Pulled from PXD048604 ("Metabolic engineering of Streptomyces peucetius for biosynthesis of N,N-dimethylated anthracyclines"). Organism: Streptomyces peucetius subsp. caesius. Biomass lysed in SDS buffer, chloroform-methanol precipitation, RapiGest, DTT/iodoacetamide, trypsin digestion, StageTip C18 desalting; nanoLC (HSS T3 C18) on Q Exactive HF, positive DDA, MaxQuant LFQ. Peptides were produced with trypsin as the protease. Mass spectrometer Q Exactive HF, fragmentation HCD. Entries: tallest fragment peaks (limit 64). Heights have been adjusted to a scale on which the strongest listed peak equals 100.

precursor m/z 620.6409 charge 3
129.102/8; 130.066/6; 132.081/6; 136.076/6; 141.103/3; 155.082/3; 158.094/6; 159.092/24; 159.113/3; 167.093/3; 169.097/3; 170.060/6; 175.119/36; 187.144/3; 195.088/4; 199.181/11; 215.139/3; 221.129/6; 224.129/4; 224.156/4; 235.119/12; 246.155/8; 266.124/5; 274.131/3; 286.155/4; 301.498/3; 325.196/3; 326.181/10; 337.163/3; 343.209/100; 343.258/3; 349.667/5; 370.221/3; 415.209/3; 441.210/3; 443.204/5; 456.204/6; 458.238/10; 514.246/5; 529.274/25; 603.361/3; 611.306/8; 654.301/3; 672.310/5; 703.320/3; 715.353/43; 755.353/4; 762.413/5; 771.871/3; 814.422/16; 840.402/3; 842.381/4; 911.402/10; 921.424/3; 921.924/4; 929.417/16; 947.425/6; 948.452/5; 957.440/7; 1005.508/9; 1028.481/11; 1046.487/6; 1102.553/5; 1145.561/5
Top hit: TFGHAGTTSSVVWADPAR
Certainty: 99%
Modifications: none
Intensity explained: 71%
Cleavages seen: 11 of 17
Observed mass: 1858.901 Da
Peak labels:
internal PA-CO: 141.103
y1-NH3: 158.094
W immonium: 159.092
internal GH-CO: 167.093
internal PA: 169.097
y1: 175.119
internal GH: 195.088
a2: 221.129
y2: 246.155
internal GHA: 266.124
internal VW: 286.155
y3-H2O: 325.196
y3-NH3: 326.181
y3: 343.209
y6-NH3^2: 349.667
a4: 415.209
y4-NH3: 441.210
b4: 443.204
y4: 458.238
b5: 514.246
y5: 529.274
b7-H2O: 654.301
b7: 672.310
y6: 715.353
b8-H2O: 755.353
y7: 814.422
b9-H2O: 842.381
b10-H2O: 929.417
b10: 947.425
b11-H2O: 1028.481
b11: 1046.487
b12: 1145.561